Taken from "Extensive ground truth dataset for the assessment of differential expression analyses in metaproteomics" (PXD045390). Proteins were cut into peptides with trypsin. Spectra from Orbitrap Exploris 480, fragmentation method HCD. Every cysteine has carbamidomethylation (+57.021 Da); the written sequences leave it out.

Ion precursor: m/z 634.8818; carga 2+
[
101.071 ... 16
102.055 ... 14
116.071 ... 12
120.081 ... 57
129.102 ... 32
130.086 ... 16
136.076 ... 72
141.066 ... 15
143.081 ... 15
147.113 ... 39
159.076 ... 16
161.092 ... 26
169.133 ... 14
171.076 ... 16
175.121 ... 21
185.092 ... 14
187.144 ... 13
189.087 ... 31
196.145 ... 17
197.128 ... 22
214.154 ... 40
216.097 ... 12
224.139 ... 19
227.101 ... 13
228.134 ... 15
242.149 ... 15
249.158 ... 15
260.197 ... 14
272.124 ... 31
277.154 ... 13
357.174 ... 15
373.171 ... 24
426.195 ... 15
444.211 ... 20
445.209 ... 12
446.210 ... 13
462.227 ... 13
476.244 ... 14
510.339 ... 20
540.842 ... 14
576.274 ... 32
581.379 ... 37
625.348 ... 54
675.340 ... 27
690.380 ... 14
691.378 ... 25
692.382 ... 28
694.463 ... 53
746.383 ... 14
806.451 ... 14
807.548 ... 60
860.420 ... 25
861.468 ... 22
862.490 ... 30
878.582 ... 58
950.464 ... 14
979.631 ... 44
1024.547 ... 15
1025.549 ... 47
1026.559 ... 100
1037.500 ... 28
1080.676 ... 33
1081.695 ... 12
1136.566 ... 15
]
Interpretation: STTTALIAHILK
Conf.: 0.99
PTMs: none; Elemental formula: C57H101N15O17; Matched intensity: 36%; Cleavages seen: 9 of 11; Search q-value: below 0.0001; Neutral mass: 1267.749 Da
Peak labels: 129.102 = y1-H2O, 130.086 = y1-NH3, 147.113 = y1, 161.092 = a2, 171.076 = b2-H2O, 189.087 = b2, 260.197 = y2, 272.124 = b3-H2O, 373.171 = b4-H2O, 444.211 = b5-H2O, 462.227 = b5, 510.339 = y4, 540.842 = y10²⁺, 581.379 = y5, 694.463 = y6, 807.548 = y7, 878.582 = y8, 979.631 = y9, 1080.676 = y10